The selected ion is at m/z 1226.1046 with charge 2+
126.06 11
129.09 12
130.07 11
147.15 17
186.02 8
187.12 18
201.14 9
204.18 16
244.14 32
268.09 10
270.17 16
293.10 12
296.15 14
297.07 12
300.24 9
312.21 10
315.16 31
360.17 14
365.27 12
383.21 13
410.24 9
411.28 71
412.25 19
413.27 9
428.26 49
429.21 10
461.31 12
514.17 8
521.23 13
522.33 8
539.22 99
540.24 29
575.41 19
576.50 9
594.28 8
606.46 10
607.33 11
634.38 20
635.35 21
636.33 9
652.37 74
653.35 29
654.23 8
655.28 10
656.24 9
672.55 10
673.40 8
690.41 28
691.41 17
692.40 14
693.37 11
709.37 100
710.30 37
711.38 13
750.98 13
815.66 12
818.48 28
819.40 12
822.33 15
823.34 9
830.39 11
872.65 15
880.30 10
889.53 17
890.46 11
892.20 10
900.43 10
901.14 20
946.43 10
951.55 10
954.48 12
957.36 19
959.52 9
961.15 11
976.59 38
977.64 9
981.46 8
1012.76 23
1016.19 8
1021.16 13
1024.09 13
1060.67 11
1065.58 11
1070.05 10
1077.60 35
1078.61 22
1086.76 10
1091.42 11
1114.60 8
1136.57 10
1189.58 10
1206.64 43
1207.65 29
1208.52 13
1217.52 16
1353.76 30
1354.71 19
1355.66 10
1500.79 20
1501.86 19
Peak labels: {"147.15": "y1", "296.15": "b3", "360.17": "y3", "383.21": "a4", "411.28": "b4", "412.25": "b4 13C", "461.31": "y4", "521.23": "b5-H2O", "539.22": "b5", "540.24": "b5 13C", "575.41": "y5", "576.50": "y5 13C", "634.38": "b6-H2O", "635.35": "b6-NH3", "636.33": "b6-NH3 13C", "652.37": "b6", "653.35": "b6 13C", "690.41": "y6", "709.37": "b7", "710.30": "b7 13C", "750.98": "y13++", "815.66": "y14++", "818.48": "y7", "819.40": "y7 13C", "889.53": "y8", "890.46": "y8 13C", "951.55": "b9", "959.52": "y9-NH3", "976.59": "y9", "977.64": "y9 13C", "1021.16": "y18++", "1077.60": "y10", "1189.58": "y11-NH3", "1206.64": "y11", "1207.65": "y11 13C", "1353.76": "y12", "1354.71": "y12 13C", "1500.79": "y13", "1501.86": "y13 13C"}
Likeliest peptide: [Gln->pyro-Glu]-QLADQLGLEFFETSAKDNTNVK
Probability: 0.99
Modified residues: cyclisation to pyroglutamate on the N-terminus
Calculated mass: 2450.1965 Da
Intensity explained: 57%
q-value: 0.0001
Protein: Ras-related protein Rab-3 (A0A913XWJ1)
Location: 151-172
Organism: Exaiptasia diaphana
Order not fixed by the main ion series: Q1-A3, N20-V21

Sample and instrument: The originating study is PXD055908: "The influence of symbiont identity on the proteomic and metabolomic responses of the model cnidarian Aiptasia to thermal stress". The sample analysed here came from Exaiptasia diaphana. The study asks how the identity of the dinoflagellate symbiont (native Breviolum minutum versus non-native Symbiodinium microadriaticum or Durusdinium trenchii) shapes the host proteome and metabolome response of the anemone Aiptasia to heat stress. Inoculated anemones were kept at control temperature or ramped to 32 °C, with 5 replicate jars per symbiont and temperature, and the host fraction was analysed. Sample details: material: host tissue fraction (symbionts removed). Enzyme used for proteolysis: trypsin. MS/MS on Orbitrap Fusion Lumos, fragmentation by HCD. Expect fragment mass errors of up to 0.5 m/z.